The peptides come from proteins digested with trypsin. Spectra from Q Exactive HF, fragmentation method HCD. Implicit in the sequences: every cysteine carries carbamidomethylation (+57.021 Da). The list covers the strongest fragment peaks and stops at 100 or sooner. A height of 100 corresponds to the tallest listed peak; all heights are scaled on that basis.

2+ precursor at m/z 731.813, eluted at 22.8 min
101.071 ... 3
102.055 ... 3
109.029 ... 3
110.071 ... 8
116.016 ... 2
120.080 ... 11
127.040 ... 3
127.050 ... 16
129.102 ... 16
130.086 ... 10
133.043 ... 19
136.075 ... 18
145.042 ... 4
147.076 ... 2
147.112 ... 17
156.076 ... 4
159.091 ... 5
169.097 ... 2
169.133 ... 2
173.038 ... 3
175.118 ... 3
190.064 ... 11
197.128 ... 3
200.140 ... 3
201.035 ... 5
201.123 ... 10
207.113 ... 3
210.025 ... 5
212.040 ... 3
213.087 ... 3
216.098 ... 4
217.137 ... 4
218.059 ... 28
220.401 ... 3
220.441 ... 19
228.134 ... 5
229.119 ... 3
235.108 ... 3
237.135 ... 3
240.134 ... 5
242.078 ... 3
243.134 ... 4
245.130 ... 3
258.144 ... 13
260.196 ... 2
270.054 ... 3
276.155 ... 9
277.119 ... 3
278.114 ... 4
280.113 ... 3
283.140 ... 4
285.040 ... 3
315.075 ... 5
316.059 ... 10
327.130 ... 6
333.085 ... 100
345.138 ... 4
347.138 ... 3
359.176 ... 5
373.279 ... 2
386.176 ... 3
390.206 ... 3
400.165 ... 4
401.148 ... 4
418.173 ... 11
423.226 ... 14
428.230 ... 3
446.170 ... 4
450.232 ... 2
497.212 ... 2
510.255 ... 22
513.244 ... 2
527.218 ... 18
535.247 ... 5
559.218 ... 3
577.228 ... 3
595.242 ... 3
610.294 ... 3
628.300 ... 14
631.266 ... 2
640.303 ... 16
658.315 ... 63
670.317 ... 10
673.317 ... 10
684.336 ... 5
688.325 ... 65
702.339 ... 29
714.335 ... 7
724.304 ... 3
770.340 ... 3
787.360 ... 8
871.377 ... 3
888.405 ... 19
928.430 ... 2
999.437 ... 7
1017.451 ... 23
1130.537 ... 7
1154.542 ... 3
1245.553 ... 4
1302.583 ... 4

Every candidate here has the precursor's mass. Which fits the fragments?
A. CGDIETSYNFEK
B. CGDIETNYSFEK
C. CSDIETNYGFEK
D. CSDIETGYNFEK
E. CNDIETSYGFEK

Answer B: CGDIETNYSFEK. The number of matched b and y ions is 12 for A, 14 for B, 4 for C, 4 for D and 4 for E.

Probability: 99%
Fragment assignments:
* 102.055 = imm. E
* 120.080 = imm. F
* 129.102 = y1-H2O
* 130.086 = y1-NH3
* 133.043 = a1
* 136.075 = imm. Y
* 147.112 = y1
* 190.064 = a2
* 201.123 = int DI-CO
* 207.113 = int SF-CO
* 216.098 = int TN
* 218.059 = b2
* 229.119 = int DI
* 235.108 = int SF
* 243.134 = int IE
* 258.144 = y2-H2O
* 276.155 = y2
* 277.119 = int FE
* 278.114 = int NY
* 315.075 = b3-H2O
* 327.130 = int ETN-H2O
* 333.085 = b3
* 345.138 = int ETN
* 418.173 = a4
* 423.226 = y3
* 446.170 = b4
* 510.255 = y4
* 673.317 = y5
* 770.340 = y6-NH3
* 787.360 = y6
* 871.377 = y7-NH3
* 888.405 = y7
* 999.437 = y8-H2O
* 1017.451 = y8
* 1130.537 = y9
* 1245.553 = y10
* 1302.583 = y11